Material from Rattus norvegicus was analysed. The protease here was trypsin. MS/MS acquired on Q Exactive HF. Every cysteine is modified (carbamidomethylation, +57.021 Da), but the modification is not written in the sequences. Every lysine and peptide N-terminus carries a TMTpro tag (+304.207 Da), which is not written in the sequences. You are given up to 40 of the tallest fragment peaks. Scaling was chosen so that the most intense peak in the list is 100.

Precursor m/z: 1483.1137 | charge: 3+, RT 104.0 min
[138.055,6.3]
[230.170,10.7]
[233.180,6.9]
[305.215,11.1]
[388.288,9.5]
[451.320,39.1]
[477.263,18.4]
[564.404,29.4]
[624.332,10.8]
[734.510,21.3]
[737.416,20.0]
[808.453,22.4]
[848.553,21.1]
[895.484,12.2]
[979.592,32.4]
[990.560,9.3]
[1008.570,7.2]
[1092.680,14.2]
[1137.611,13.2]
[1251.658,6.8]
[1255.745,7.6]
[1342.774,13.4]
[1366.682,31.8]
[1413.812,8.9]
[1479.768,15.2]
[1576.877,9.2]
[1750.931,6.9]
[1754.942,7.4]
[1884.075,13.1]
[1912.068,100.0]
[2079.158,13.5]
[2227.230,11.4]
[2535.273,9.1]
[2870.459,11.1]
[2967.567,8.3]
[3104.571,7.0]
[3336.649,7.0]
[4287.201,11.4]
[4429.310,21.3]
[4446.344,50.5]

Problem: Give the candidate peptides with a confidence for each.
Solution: GDFLASLENDIKPAFGTNQEDYASYIMNGIIK (confidence 99%)

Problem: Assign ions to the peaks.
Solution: {"305.215": "intact tag", "451.320": "y1", "477.263": "b2", "564.404": "y2", "624.332": "b3", "734.510": "y4", "737.416": "b4", "808.453": "b5", "848.553": "y5", "895.484": "b6", "979.592": "y6", "990.560": "b7-H2O", "1008.570": "b7", "1092.680": "y7", "1137.611": "b8", "1251.658": "b9", "1255.745": "y8", "1342.774": "y9", "1366.682": "b10", "1413.812": "y10", "1479.768": "b11", "1576.877": "y11", "1884.075": "a12", "1912.068": "b12", "2227.230": "b15"}

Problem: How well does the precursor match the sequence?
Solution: The theoretical m/z is 1483.1152, which gives an error of -1.0 ppm.

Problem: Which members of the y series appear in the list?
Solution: y1, y2, y4, y5, y6, y7, y8, y9, y10 and y11.

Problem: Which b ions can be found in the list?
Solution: b2, b3, b4, b5, b6, b7, b8, b9, b10, b11, b12 and b15.